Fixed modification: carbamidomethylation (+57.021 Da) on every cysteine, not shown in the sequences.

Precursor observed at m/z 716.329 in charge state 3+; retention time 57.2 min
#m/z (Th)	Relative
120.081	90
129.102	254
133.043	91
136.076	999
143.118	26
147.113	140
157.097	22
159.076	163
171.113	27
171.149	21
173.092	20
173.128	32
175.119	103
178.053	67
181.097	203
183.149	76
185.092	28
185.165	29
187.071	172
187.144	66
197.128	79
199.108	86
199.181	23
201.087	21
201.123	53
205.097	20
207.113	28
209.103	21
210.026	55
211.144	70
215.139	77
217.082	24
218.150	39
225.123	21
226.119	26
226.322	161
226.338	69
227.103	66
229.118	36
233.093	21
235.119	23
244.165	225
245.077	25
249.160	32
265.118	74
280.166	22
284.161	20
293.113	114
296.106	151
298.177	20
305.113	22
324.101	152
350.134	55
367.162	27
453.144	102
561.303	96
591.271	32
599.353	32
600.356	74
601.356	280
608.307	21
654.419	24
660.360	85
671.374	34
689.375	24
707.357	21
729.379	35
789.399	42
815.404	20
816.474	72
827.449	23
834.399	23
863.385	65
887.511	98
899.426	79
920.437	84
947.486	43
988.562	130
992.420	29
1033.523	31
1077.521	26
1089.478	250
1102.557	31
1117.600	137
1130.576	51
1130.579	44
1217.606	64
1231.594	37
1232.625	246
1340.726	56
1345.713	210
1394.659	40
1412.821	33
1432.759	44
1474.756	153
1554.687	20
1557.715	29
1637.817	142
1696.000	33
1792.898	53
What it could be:
1) GEYCYELDETAVRPGYPK - 99%
PTMs: only the fixed ones; Explained intensity: 55%; Cleavages seen: 13 of 17; Organism: Rattus norvegicus; Observed mass: 2145.965 Da; Order not fixed by the main ion series: G1-E2, V12-R13, P14-Y16
Identified fragments:
m/z 147.113: y1
m/z 244.165: y2
m/z 561.303: y5
m/z 816.474: y7
m/z 887.511: y8
m/z 988.562: y9
m/z 1117.600: y10
m/z 1232.625: y11
m/z 1345.713: y12
m/z 1474.756: y13
m/z 1637.817: y14
m/z 899.426: y15^2+
m/z 187.071: b2
m/z 350.134: b3
m/z 129.102: y1-H2O
m/z 608.307: y11-NH3^2+
m/z 992.420: b17-NH3^2+
m/z 159.076: a2
m/z 143.118: AV-CO internal
m/z 171.113: AV internal
m/z 173.092: TA internal
m/z 201.123: LD-CO internal
m/z 217.082: DE-CO internal
m/z 229.118: LD internal
m/z 245.077: DE internal
m/z 265.118: EY-CO internal
m/z 293.113: EY internal
m/z 296.106: YC-CO internal
m/z 324.101: YC internal
m/z 453.144: EYC internal
m/z 133.043: imm C(cam)
m/z 136.076: imm Y
Likely interfering peptide: ITSPLMEPSSIEK/2 at m/z 716.37, with b2 215.139, y6 660.360, y7 789.399, y8 920.437, y9 1033.523, y10 1130.576, y11 1217.606

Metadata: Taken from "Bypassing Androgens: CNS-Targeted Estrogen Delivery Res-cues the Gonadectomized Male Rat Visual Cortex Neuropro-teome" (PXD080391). Biological source: Rattus norvegicus. Experimental condition: strain: Brown Norway; material: visual cortex. Protease used: trypsin. Instrument = Orbitrap Exploris 480.